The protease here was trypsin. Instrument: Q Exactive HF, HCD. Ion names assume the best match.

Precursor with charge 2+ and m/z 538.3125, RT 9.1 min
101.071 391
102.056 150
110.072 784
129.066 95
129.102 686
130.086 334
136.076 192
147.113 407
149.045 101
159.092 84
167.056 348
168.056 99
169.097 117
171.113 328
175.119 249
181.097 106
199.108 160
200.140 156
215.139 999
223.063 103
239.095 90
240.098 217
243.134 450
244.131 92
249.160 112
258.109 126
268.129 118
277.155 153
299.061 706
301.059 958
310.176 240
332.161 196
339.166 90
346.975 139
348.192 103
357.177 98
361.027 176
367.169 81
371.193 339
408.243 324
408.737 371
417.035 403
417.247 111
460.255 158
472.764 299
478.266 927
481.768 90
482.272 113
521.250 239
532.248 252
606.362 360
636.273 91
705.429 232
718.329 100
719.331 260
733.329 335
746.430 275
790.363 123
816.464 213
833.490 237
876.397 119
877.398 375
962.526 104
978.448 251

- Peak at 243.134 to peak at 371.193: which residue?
  Spacing 128.059 -> glutamine (Q), residue mass 128.059.

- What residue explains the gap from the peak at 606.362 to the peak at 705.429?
  Between the peaks lies a gap of 99.067, matching valine (V), for which the residue mass is 99.068.

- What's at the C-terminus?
  K, lysine.

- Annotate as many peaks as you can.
  immonium Q at 101.071, immonium E at 102.056, y1-18 at 129.102, y1-17 at 130.086, immonium Y at 136.076, y1 at 147.113, a2 at 215.139, b2 at 243.134, y2 at 310.176, internal-PAY at 332.161, internal-EQV-18 at 339.166, internal-EQV at 357.177, b3 at 371.193, y7-17^2+ at 408.737, y7^2+ at 417.247, y4-18 at 460.255, y8-18^2+ at 472.764, y4 at 478.266, y8^2+ at 481.768, y5 at 606.362, y6 at 705.429, y7-17 at 816.464, y7 at 833.490, y8 at 962.526

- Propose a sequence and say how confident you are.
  {"LEQVKPAYK": "99%"}

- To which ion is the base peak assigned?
  mz=215.139; ion=a2; description=the first 2 residues (LE), charge 1+, minus CO

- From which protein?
  Dynein beta chain, flagellar outer arm (ODA4, Q39565), residues 1287 to 1295; it is shared, with other genes numbering 1.